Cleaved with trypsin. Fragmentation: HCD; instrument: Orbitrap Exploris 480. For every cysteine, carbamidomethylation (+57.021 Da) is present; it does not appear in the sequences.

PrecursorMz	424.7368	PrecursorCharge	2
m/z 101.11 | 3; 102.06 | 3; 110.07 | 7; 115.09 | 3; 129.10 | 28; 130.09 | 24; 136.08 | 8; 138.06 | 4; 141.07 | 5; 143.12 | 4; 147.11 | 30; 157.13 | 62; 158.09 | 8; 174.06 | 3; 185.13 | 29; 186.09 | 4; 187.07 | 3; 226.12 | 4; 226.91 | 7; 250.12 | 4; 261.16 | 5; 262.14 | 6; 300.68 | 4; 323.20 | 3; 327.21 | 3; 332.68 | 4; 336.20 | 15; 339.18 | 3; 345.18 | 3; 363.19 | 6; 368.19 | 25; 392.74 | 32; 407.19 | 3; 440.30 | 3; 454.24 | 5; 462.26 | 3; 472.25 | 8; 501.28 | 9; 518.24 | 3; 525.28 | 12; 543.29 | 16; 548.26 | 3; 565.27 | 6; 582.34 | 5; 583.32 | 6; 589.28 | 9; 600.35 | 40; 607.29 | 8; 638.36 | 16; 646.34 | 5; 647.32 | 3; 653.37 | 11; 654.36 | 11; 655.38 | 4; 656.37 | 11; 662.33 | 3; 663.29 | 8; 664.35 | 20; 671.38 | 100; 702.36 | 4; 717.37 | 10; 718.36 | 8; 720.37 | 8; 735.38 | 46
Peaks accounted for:
m/z 147.11: y_1
m/z 262.14: y_2
m/z 565.27: y_4
m/z 664.35: y_5
m/z 332.68: y_5++
m/z 735.38: y_6
m/z 368.19: y_6++
m/z 185.13: b_2
m/z 440.30: b_4
m/z 702.36: b_6
m/z 129.10: y_1-H2O
m/z 130.09: y_1-NH3
m/z 345.18: y_3-CH4SO
m/z 501.28: y_4-CH4SO
m/z 600.35: y_5-CH4SO
m/z 646.34: y_5-H2O
m/z 647.32: y_5-NH3
m/z 300.68: y_5-CH4SO++
m/z 671.38: y_6-CH4SO
m/z 717.37: y_6-H2O
m/z 718.36: y_6-NH3
m/z 336.20: y_6-CH4SO++
m/z 638.36: b_6-CH4SO
m/z 157.13: a_2
m/z 392.74: parent-CH4SO++
m/z 327.21: internal AVR
m/z 518.24: internal VRM[Oxidation]D
m/z 101.11: imm. K
Assignment: LAVRM[Oxidation]DK
Probability: 0.99
Modified residues: oxidation on M5 | Formula: C35H65N11O11S | Calculated monoisotopic mass: 847.4586 Da | Bonds covered: 6 of 6 | Neutral mass: 847.459 Da | Residues whose order the peaks leave open: none